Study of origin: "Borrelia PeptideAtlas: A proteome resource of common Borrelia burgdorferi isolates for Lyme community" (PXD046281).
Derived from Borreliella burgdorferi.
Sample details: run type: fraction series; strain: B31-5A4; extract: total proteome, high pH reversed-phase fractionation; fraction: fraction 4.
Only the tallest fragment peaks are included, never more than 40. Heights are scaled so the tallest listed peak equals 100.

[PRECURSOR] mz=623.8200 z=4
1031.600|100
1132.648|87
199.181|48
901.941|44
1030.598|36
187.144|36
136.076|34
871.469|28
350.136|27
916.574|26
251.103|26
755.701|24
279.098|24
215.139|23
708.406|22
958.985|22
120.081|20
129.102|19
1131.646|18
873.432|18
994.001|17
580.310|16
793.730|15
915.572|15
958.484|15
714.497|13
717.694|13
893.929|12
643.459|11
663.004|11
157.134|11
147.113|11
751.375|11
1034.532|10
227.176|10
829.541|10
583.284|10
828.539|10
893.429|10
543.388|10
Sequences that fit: no confident match
Neutral mass: 2491.251 Da